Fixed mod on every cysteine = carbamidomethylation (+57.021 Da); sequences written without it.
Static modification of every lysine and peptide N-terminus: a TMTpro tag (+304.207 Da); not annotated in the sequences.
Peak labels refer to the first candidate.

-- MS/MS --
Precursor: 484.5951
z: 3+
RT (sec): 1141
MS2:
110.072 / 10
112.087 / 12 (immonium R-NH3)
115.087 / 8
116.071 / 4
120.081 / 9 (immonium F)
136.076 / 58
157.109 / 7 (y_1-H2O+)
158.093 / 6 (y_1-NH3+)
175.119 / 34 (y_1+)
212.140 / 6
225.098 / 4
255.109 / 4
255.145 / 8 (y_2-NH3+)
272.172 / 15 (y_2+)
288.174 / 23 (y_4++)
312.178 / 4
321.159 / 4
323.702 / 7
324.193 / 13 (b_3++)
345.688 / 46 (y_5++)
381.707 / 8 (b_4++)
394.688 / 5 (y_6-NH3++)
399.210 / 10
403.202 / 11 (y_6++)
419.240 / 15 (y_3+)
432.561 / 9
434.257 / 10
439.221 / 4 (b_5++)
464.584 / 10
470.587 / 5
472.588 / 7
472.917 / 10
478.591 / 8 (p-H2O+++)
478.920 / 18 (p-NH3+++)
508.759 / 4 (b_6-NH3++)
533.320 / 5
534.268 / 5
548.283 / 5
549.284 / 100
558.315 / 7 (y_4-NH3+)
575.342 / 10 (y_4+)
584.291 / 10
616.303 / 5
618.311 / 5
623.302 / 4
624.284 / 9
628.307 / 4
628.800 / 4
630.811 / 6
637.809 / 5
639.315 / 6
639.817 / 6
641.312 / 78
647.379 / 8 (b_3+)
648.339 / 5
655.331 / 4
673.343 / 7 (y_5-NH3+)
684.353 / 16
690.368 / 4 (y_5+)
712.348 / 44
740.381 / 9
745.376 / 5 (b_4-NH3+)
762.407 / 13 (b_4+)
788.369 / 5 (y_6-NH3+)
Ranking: {"RADDDRFPR": 0.99}
Modifications: only the fixed ones; Error: +2.3 ppm; Bonds covered: 6 of 8; Source protein: Eukaryotic translation initiation factor 3 subunit A (EIF3A, Q14152); Location: 1151-1159; Residues whose order the peaks leave open: R1-D3
Looks chimeric with: EDYVGGQSHR, charge 3, m/z 484.58; its peaks: 312.18 is y_2+, 399.21 is y_3+, 549.28 is b_2+, 584.29 is y_5+, 641.31 is y_6+, 712.35 is b_3+, 740.38 is y_7+

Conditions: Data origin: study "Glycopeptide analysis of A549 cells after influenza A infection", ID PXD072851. Experimental condition: organism: Homo sapiens; influenza A virus; strain: A549; material: cells; fraction: F14. Digestion protease: trypsin. MS2 fragmentation method: HCD.